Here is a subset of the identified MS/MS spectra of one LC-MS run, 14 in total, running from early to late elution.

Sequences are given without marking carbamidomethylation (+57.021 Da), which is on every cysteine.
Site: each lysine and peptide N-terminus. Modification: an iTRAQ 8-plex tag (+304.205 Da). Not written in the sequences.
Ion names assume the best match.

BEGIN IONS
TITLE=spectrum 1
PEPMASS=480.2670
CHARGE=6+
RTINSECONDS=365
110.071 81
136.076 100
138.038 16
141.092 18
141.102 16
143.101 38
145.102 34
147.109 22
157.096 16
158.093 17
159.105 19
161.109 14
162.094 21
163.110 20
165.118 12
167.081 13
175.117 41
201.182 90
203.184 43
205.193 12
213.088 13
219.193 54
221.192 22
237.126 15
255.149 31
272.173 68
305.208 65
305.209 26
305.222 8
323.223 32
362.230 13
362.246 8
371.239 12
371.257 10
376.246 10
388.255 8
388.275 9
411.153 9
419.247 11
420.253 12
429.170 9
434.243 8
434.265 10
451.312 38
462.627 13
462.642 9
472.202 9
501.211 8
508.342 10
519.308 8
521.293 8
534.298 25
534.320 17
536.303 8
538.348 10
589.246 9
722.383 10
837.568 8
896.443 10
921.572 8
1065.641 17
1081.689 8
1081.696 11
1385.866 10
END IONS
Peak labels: y1 at 175.12, y2 at 272.17, y3 at 371.24, y4 at 534.30, y6 at 722.38, y8 at 896.44, b4 at 1385.87, b4 3+ at 462.63, y1-NH3 at 158.09, y2-NH3 at 255.15, imm(Y) at 136.08, cleaved tag at 305.21
Matches: {"TKKDPNSEAPSSSTYVPR": "90%"}
PTMs: only the fixed ones | Mass error: -7.8 ppm | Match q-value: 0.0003 | Residues whose order the peaks leave open: T1-D4, P5-P10, S13-T14

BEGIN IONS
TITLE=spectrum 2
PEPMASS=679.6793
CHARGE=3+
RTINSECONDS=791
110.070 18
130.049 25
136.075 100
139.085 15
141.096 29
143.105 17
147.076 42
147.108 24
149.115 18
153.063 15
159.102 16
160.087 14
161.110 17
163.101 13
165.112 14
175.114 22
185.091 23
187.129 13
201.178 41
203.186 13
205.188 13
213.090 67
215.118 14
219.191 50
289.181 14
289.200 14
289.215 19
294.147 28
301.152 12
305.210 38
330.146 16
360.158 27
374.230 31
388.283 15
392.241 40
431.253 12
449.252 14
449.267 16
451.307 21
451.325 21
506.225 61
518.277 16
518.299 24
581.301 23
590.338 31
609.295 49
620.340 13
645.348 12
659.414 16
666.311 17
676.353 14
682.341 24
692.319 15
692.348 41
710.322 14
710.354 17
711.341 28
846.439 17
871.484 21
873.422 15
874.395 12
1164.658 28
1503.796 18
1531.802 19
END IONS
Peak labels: y1 at 147.08, y2 at 294.15, y4 at 506.23, b1 at 392.24, b2 at 449.27, b3 at 609.30, b4 at 710.35, b5 at 873.42, b8 at 1531.80, y1-NH3 at 130.05, b2-H2O at 431.25, a3 at 581.30, int(PDF) at 360.16, int(PEKPD) at 871.48, imm(Y) at 136.08, cleaved tag at 305.21
Matches: {"SGCTYPEKPDFQ": "99%"}
PTMs: only the fixed ones | Mass error: +1.3 ppm | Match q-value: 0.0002 | Residues whose order the peaks leave open: P6-K8, P9-D10

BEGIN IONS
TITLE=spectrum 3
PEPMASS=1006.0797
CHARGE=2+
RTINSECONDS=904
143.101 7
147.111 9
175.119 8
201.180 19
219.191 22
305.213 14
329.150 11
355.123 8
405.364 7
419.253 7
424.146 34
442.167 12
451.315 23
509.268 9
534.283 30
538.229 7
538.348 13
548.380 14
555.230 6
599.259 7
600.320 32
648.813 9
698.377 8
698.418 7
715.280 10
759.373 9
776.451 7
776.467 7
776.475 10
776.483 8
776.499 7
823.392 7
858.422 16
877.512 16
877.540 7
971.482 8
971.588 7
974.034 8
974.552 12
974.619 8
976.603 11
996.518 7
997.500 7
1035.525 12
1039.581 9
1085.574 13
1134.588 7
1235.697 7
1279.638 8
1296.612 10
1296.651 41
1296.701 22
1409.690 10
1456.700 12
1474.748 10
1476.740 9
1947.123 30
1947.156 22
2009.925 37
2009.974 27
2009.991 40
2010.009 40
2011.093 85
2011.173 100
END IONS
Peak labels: y1 at 451.32, y4 at 776.48, y5 at 877.54, y6 at 976.60, b2 at 509.27, b6 at 823.39, b8 at 1035.53, cleaved tag at 305.21
Matches: {"GM(ox)AGGELVVTPVEK": "90%"}
PTMs: oxidation on M2 | Mass error: +8.3 ppm | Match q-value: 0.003 | Residues whose order the peaks leave open: G1-M2, A3-E6, L7-V8, P11-E13

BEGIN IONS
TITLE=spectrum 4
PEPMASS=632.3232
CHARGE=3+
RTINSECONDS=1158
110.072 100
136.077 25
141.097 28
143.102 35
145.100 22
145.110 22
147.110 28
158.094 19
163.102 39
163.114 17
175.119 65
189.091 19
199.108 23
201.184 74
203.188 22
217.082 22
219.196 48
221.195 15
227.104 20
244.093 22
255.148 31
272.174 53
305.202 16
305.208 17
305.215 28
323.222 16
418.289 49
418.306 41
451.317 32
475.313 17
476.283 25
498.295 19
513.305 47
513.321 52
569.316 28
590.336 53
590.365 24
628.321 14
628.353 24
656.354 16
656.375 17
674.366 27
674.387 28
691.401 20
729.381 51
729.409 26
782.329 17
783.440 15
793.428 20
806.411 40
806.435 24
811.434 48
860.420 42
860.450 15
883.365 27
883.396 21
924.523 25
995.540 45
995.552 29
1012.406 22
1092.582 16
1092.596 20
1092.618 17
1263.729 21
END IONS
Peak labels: y1 at 175.12, y2 at 272.17, y4 at 513.32, y5 at 628.35, y6 at 729.38, y7 at 860.42, b1 at 418.29, b2 at 475.31, b3 at 590.34, b4 at 691.40, b5 at 806.41, y1-NH3 at 158.09, y2-NH3 at 255.15, cleaved tag at 305.21
Matches: {"LGDTDTQMTDQLPR": "99%"}
PTMs: only the fixed ones | Mass error: +3.6 ppm | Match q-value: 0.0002 | Residues whose order the peaks leave open: T6-Q7, Q11-L12

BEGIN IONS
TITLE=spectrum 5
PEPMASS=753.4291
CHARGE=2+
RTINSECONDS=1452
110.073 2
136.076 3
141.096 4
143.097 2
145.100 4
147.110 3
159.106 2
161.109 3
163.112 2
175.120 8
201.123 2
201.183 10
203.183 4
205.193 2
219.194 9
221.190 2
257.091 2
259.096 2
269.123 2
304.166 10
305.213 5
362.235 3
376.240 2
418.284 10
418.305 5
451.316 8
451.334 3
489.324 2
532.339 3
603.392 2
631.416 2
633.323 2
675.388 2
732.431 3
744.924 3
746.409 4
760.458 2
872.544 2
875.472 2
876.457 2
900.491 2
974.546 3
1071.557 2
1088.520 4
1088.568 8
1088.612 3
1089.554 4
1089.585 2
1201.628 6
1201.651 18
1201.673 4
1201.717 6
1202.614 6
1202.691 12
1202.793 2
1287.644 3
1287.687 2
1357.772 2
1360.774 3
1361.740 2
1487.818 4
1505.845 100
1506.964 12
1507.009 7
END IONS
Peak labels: y1 at 175.12, y2 at 304.17, y5 at 633.32, y6 at 746.41, y9 at 1088.57, b1 at 418.31, b2 at 532.34, b3 at 631.42, b4 at 760.46, b8 at 1202.69, y9-NH3 at 1071.56, prec-NH3 2+ at 744.92, cleaved tag at 305.21
Matches: {"LNVELTVEER": "99%"}
PTMs: only the fixed ones | Mass error: +2.2 ppm | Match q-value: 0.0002 | Residues whose order the peaks leave open: T6-E8

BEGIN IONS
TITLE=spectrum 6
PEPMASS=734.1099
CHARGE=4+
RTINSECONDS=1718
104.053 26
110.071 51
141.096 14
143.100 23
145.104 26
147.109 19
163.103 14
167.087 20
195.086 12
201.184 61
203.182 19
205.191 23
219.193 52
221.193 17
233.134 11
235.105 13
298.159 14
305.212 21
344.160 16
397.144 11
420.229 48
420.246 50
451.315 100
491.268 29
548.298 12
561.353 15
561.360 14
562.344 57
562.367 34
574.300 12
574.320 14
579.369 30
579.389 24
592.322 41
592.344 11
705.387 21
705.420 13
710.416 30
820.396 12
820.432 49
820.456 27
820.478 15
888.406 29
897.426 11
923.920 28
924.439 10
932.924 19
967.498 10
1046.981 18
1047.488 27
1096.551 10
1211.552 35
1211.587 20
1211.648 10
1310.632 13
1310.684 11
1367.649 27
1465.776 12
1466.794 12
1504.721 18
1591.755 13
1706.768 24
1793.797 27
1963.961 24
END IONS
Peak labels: y1 at 451.32, y2 at 579.37, y3 at 710.42, b1 at 420.25, b2 at 491.27, b3 at 592.32, b4 at 705.42, b5 at 820.43, b6 at 967.50, b7 at 1096.55, b8 at 1211.59, b9 at 1310.63, b10 at 1367.65, b11 at 1504.72, b12 at 1591.76, b13 at 1706.77, b14 at 1793.80, b14 2+ at 897.43, b15 2+ at 932.92, b17 2+ at 1046.98, y2-H2O at 561.36, y2-NH3 at 562.34, b3-H2O at 574.32, b14-H2O 2+ at 888.41, b15-H2O 2+ at 923.92, int(GH) at 195.09, int(GHSD) at 397.14, imm(M) at 104.05, imm(H) at 110.07, cleaved tag at 305.21, b17 2+ isotope at 1047.49
Matches: {"DATIDFEDVGHSDSAVEMMQK": "99%"}
PTMs: only the fixed ones | Mass error: +2.1 ppm | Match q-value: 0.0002 | Species: Arachis hypogaea | Residues whose order the peaks leave open: V16-E17

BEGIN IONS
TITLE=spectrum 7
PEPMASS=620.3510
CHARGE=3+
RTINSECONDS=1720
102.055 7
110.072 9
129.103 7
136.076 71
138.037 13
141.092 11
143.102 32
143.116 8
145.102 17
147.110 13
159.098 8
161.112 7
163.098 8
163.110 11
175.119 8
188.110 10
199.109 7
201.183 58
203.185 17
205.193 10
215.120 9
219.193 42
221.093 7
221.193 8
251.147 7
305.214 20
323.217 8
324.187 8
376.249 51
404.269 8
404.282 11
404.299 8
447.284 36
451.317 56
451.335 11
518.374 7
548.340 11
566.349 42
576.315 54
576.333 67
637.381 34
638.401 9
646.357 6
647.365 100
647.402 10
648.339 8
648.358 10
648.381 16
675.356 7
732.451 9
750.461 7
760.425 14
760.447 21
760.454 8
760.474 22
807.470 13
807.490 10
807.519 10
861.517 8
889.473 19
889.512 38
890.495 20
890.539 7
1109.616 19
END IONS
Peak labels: y1 at 451.32, y2 at 566.35, y3 at 637.38, y4 at 750.46, y5 at 807.49, b1 at 376.25, b2 at 447.28, b3 at 576.33, b4 at 647.37, b5 at 760.45, y4-H2O at 732.45, a3 at 548.34, int(YG) at 221.09, imm(E) at 102.06, imm(Y) at 136.08, cleaved tag at 305.21
Matches: {"AAEAIEYGLADK": "99%"}
PTMs: only the fixed ones | Mass error: +0.8 ppm | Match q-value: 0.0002 | Species: Arachis hypogaea | Residues whose order the peaks leave open: E6-Y7

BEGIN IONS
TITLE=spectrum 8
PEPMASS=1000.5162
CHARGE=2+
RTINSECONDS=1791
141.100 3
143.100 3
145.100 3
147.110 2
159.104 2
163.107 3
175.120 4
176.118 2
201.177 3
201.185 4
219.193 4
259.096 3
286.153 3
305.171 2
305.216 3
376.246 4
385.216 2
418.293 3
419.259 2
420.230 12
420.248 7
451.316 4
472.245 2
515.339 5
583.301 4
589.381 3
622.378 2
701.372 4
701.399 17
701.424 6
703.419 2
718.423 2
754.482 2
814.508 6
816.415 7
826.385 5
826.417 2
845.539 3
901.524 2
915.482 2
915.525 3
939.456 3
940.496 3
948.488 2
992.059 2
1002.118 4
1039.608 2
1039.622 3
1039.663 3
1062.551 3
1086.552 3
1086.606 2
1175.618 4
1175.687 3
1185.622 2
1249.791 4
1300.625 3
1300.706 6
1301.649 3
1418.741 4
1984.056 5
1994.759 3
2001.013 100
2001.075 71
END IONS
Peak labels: y1 at 175.12, y4 at 515.34, y6 at 701.40, b1 at 420.25, b2 at 583.30, b5 at 826.39, b6 at 939.46, b7 at 1086.55, b8 at 1185.62, y2-NH3 at 286.15, y3-NH3 at 385.22, cleaved tag at 305.22
Matches: {"DYGGELFVNGEIVQR": "90%"}
PTMs: only the fixed ones | Mass error: -7.0 ppm | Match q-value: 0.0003 | Species: Arachis hypogaea | Residues whose order the peaks leave open: G3-E5, G10-E11, I12-Q14

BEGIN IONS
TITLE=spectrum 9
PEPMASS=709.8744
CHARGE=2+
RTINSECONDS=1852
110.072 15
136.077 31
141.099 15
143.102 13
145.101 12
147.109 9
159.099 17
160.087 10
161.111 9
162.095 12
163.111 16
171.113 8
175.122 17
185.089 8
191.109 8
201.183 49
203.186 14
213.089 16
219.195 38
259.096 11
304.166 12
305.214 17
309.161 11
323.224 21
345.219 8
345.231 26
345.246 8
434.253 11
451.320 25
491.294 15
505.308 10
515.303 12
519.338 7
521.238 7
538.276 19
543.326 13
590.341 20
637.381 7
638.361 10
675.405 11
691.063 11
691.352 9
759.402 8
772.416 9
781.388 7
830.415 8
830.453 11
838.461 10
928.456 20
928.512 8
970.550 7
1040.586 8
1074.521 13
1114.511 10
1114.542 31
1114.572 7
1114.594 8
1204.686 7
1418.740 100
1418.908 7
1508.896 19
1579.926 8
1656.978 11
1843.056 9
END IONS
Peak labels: y1 at 175.12, y3 at 345.22, y7 at 781.39, y8 at 928.46, b1 at 491.29, b2 at 638.36, b6 at 1074.52, prec at 1418.74, imm(Y) at 136.08, cleaved tag at 305.21
Matches: {"WFYTGDIGR": "90%"}
PTMs: only the fixed ones | Mass error: +3.2 ppm | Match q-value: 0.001 | Residues whose order the peaks leave open: Y3-D6, I7-G8

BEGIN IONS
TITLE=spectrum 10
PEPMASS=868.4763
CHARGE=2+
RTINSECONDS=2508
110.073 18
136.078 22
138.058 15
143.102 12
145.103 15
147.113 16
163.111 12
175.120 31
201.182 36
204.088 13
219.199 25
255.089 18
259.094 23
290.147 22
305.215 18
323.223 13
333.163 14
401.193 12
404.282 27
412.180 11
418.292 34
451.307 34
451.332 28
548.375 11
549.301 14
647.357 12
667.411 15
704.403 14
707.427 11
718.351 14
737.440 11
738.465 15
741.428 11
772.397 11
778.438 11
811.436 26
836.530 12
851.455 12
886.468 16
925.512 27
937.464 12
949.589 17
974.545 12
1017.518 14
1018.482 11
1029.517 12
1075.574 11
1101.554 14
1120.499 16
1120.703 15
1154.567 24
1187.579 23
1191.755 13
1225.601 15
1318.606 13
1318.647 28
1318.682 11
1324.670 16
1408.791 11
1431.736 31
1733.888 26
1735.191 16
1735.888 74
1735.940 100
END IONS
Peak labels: y1 at 175.12, y2 at 290.15, y7 at 811.44, y9 at 1029.52, y12 at 1318.65, b1 at 418.29, b5 at 778.44, b6 at 925.51, prec at 1735.94, cleaved tag at 305.22
Matches: {"IMSAAFPPLVDDR": "99%"}
PTMs: only the fixed ones | Mass error: +5.7 ppm | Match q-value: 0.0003 | Species: Arachis hypogaea | Residues whose order the peaks leave open: M2-A4, P7-D11

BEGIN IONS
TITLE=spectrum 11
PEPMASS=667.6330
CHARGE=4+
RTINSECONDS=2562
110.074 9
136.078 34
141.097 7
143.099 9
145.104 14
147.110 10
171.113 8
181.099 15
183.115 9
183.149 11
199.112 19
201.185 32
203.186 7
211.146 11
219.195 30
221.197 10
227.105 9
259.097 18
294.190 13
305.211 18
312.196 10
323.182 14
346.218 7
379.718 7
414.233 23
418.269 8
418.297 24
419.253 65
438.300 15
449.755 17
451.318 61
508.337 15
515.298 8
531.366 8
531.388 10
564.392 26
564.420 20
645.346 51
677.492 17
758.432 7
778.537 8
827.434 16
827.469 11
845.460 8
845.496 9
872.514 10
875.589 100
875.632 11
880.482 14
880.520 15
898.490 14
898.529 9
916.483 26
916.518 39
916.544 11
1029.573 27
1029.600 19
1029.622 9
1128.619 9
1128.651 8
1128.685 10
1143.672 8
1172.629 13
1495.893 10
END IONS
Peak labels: y1 at 451.32, y5 at 872.51, y8 at 1143.67, y12 at 1495.89, b1 at 418.30, b2 at 531.39, b5 at 880.52, b7 at 1172.63, imm(H) at 110.07, imm(Y) at 136.08, cleaved tag at 305.21
Matches: {"LISFDYEPIAAASIGQVHK": "90%"}
PTMs: only the fixed ones | Mass error: +5.1 ppm | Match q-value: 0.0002 | Species: Arachis hypogaea | Residues whose order the peaks leave open: S3-D5, Y6-E7, P8-A11, A12-I14, G15-H18
Likely also present: NPEISALVPTLLK/3 at m/z 668.42, with y3 at 677.49, b4 at 758.43, y4 at 778.54, y5 at 875.59, b8 at 1128.65

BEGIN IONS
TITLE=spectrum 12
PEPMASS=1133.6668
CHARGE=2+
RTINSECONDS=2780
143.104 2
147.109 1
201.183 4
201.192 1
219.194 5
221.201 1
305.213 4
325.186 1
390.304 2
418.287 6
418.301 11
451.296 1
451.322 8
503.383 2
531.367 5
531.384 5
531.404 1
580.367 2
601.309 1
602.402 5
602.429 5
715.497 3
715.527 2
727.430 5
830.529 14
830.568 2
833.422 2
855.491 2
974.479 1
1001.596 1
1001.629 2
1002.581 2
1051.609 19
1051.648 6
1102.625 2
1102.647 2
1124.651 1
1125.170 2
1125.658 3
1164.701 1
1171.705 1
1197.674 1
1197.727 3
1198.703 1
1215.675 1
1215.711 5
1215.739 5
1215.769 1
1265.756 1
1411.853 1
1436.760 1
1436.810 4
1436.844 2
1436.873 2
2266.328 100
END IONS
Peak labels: y1 at 451.32, y2 at 580.37, y3 at 727.43, y4 at 855.49, y6 at 1051.61, y7 at 1164.70, y8 at 1265.76, y10 at 1436.81, b1 at 418.30, b2 at 531.38, b3 at 602.43, b4 at 715.50, b5 at 830.53, b7 at 1001.60, b8 at 1102.65, b9 at 1215.74, b11 at 1411.85, b9-H2O at 1197.73, b9-NH3 at 1198.70, a1 at 390.30, a2 at 503.38, prec-H2O 2+ at 1124.65, prec-NH3 2+ at 1125.17, prec at 2266.33, int(PVQ) at 325.19, cleaved tag at 305.21
Matches: {"LLALDGNTLPVQFEK": "99%"}
PTMs: only the fixed ones | Mass error: -0.2 ppm | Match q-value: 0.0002 | Residues whose order the peaks leave open: G6-N7, P10-V11

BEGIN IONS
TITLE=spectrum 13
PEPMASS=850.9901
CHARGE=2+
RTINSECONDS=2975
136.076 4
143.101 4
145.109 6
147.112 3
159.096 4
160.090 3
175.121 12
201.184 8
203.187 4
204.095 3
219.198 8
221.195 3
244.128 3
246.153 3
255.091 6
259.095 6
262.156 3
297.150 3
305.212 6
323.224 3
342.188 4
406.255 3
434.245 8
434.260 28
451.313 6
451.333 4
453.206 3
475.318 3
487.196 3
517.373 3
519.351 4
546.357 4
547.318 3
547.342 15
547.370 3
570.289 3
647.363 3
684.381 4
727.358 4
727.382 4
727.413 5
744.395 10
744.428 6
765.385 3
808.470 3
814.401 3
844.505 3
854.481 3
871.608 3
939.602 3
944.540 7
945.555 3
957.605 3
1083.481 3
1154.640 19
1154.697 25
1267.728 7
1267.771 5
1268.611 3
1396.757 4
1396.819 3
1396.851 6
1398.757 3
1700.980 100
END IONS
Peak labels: y1 at 175.12, y5 at 647.36, y6 at 744.40, y8 at 944.54, y10 at 1154.64, y11 at 1267.73, b1 at 434.26, b2 at 547.34, b5 at 844.51, b6 at 957.61, y6-NH3 at 727.38, b6-H2O at 939.60, a1 at 406.26, a2 at 519.35, cleaved tag at 305.21
Matches: {"ELPLSIPPFLDR": "90%"}
PTMs: only the fixed ones | Mass error: -9.4 ppm | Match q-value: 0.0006 | Residues whose order the peaks leave open: P3-L4, P8-D11

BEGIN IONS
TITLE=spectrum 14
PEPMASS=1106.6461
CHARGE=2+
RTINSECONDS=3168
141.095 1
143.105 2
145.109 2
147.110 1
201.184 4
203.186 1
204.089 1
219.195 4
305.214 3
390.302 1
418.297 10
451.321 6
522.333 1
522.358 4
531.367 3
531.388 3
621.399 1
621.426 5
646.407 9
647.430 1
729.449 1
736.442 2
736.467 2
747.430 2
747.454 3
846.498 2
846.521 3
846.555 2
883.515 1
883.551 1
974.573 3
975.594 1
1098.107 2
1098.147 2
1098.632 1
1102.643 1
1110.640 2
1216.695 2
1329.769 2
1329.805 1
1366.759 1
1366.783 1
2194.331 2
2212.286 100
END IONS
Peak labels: y1 at 451.32, y2 at 522.36, y3 at 621.43, y4 at 736.44, y5 at 883.52, y7 at 1110.64, y9 at 1366.76, b1 at 418.30, b2 at 531.39, b3 at 646.41, b4 at 747.45, b5 at 846.52, b6 at 974.57, b7 at 1102.64, b8 at 1216.70, b9 at 1329.77, b4-H2O at 729.45, a1 at 390.30, prec-NH3 2+ at 1098.15, prec at 2212.29, cleaved tag at 305.21
Matches: {"LLDTVQQNLFDVAK": "99%"}
PTMs: only the fixed ones | Mass error: +2.4 ppm | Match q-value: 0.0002 | Residues whose order the peaks leave open: none

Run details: Taxon: Arachis hypogaea. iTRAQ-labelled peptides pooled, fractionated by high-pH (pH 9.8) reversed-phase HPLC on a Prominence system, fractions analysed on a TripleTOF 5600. Experimental condition: run type: fraction series; material: shell; extract: high-pH reversed-phase peptide fraction; itraq channels: mixed treatment conditions. Peptides were produced with trypsin as the protease. Which instrument? TripleTOF 5600.